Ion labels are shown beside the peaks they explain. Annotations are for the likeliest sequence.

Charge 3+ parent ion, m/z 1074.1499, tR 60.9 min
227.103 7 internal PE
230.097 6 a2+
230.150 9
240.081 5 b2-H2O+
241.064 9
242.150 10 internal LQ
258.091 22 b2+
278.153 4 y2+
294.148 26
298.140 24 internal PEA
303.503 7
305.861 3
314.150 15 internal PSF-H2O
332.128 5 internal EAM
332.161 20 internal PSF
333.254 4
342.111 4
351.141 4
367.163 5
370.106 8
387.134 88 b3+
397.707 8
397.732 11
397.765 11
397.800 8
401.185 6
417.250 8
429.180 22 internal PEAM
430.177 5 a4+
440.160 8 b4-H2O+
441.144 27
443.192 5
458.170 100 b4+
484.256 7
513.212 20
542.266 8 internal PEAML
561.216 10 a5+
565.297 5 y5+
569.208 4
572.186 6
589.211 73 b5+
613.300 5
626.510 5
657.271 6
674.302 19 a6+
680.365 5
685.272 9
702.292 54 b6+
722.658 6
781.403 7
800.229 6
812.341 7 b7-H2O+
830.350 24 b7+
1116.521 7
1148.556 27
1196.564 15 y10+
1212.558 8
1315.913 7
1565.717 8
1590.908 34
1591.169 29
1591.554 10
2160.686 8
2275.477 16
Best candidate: C[+57.0215]PEAMLQPSFLGM[+15.9949]EC[+57.0215]SGIHETTYSSIMK
Reliability: 85%
Molecular formula: C136H214N34O46S5
Monoisotopic mass: 3219.4055 Da
Cleavages seen: 9 of 27
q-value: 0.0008
Source protein: Actin (A0A3Q0KUT3)
Species: Schistosoma mansoni
Neutral mass: 3219.428 Da
Order not fixed by the main ion series: C1-P2, P8-I18, H19-Y23, S24-I26, M27-K28

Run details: Species of origin: Schistosoma mansoni. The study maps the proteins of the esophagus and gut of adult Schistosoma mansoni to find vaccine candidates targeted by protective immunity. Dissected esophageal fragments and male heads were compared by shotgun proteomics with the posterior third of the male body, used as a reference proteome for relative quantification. enzyme=trypsin.